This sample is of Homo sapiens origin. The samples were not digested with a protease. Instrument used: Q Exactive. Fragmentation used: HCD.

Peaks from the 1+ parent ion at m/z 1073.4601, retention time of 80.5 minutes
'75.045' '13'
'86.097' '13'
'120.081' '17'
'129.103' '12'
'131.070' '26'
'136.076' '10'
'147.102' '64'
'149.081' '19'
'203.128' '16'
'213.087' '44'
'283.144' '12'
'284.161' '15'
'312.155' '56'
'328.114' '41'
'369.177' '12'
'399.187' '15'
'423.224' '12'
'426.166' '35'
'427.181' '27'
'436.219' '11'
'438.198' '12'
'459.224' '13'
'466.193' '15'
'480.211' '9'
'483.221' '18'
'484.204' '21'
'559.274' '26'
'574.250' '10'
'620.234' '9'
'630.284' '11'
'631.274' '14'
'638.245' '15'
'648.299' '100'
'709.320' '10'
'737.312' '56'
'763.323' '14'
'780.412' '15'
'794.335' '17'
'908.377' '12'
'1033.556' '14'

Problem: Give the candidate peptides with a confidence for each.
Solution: {"FYDPDVGNF": "confident"}

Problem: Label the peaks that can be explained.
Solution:
ion	m/z
y6	648.299
b6	737.312
int PDV	312.155
int DPD	328.114
b3	426.166
int DPDV	427.181
int PDVGN	483.221
immonium F	120.081
b7	794.335
b5	638.245
y6-NH3	631.274
y7	763.323
int PDVG	369.177
a2	283.144
b8	908.377
y6-H2O	630.284
y4	436.219
immonium Y	136.076
a6	709.320
b5-H2O	620.234

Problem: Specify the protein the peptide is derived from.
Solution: Histone deacetylase 3 (HDAC3, O15379), residues 8 to 16.

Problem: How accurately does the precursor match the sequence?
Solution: Calculated m/z 1073.4575 implies an error of +2.5 ppm.

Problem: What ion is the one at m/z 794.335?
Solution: m/z 794.335 represents b7, namely the first 7 residues (FYDPDVG), charge 1+.

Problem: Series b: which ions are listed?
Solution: b3, b5, b6, b7 and b8.